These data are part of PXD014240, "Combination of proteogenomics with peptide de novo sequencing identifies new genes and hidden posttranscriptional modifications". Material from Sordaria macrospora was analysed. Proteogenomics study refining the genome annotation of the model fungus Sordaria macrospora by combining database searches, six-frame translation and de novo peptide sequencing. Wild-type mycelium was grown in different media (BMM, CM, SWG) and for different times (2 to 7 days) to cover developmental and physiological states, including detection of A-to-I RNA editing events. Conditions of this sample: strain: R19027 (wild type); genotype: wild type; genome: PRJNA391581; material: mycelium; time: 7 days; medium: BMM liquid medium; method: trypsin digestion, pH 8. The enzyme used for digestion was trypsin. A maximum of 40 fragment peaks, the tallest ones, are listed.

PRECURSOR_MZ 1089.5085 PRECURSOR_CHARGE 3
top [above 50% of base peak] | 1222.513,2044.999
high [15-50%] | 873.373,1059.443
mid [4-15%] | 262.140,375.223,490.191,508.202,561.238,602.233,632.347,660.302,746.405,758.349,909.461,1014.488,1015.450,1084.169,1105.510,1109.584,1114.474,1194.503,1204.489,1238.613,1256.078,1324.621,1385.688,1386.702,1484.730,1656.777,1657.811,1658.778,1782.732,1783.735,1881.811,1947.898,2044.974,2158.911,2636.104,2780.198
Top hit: SFDSALHDWYPPGHGDVFESLYNSGILDK, 0.90
Modified residues: none
Monoisotopic mass: 3265.4993 Da
Precursor error: +1.4 ppm
Explained intensity: 75%
Neutral mass: 3265.504 Da
Peak identities: {"y2": 262.140, "y3": 375.223, "y7": 746.405, "y8": 909.461, "y10": 1109.584, "y11": 1238.613, "y12": 1385.688, "y19": 2044.999, "b5": 508.202, "b7": 758.349, "b8": 873.373, "b9": 1059.443, "b10": 1222.513, "b16": 1782.732, "b17": 1881.811, "y19-NH3(2+)": 1014.488, "b5-H2O": 490.191, "b10-H2O": 1204.489, "int PPGHGD": 561.238, "int HDWY": 602.233, "b16 iso1": 1783.735}